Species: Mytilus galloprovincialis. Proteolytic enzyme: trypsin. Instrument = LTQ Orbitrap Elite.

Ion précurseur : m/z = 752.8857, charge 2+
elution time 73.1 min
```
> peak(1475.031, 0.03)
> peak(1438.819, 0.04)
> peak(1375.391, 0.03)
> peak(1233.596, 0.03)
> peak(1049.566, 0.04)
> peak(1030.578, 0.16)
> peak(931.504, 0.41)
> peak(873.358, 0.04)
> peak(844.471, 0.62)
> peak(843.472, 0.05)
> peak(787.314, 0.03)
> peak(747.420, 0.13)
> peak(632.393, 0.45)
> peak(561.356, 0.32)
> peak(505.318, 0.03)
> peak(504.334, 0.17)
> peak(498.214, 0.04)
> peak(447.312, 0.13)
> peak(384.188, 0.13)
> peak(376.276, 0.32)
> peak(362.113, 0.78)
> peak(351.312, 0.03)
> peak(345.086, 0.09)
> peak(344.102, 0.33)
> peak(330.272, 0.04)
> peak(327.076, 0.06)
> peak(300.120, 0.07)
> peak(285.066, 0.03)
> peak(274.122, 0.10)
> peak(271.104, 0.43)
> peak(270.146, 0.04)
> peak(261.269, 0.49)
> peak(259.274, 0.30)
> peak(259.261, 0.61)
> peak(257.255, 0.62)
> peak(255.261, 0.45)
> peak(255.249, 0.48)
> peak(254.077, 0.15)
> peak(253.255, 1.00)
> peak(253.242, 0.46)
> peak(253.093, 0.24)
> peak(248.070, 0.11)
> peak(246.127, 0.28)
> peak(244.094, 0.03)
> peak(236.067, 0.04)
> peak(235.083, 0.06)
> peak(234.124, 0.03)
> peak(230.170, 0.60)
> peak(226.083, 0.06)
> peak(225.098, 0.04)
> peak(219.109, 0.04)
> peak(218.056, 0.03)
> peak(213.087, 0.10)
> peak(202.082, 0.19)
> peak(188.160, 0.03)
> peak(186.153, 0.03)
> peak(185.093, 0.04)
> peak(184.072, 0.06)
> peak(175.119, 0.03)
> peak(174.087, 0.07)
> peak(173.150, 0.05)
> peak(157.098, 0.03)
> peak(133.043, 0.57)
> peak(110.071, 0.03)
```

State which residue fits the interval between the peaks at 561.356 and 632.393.
It works out to 71.037, which fits alanine (A) (residue mass 71.037).

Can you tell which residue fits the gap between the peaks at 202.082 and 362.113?
The step is 160.031; cysteine (C) with carbamidomethylation has residue mass 160.031 and matches it.

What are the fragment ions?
{"y1": 376.28, "y2": 447.31, "y3": 504.33, "y4": 561.36, "y5": 632.39, "y6": 747.42, "y7": 844.47, "y8": 931.50, "y9": 1030.58, "b2": 202.08, "b3": 362.11, "b2-18": 184.07, "b3-18": 344.10, "b3-17": 345.09, "a2": 174.09, "internal DAG": 244.09, "internal SPD": 300.12, "immonium C(cam)": 133.04, "intact tag": 230.17}

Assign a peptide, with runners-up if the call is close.
1. NSC(+57.02)IVSPDAGGAK(+229.16): near certain

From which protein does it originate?
ribose-phosphate diphosphokinase (MGAL_10B054929, A0A8B6BMP0), residues 183 to 195.

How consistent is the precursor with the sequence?
Calculated m/z: 752.8850; error: +0.9 ppm.

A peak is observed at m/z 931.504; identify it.
The ion at m/z 931.504 is y8, corresponding to the last 8 residues (SPDAGGAK), charge 1+.

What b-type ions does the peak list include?
b2 and b3.